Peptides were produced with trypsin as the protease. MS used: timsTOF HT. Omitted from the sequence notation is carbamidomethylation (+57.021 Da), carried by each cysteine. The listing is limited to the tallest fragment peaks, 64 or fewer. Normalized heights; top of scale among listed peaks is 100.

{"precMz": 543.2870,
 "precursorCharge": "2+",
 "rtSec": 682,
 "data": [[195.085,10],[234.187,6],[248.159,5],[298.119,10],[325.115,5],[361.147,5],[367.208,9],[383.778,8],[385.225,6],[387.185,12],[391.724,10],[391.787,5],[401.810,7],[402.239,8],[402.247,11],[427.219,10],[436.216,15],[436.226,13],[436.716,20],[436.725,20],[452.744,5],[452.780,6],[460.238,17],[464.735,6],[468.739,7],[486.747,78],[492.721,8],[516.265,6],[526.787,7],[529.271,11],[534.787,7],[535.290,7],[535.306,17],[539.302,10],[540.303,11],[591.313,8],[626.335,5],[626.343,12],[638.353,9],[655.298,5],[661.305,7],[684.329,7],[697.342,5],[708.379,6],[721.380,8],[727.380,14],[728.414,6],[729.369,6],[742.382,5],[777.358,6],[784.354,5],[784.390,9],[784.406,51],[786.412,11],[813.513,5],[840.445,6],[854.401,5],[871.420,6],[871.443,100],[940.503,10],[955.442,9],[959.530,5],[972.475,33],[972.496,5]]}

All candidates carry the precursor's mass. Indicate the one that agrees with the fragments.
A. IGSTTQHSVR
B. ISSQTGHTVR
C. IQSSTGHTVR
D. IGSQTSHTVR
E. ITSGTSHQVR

The answer is E. The number of matched b and y ions is 5 for A, 2 for B, 2 for C, 2 for D and 11 for E.

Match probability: 0.99
Ion assignments: {"385.225": "y3-17", "402.247": "y3", "427.219": "y8-18^2+", "436.226": "y8^2+", "460.238": "b5", "486.747": "y9^2+", "529.271": "b6-18", "539.302": "y4", "626.335": "y5", "684.329": "b7", "727.380": "y6", "784.406": "y7", "854.401": "y8-17", "871.443": "y8", "955.442": "y9-17", "972.496": "y9"}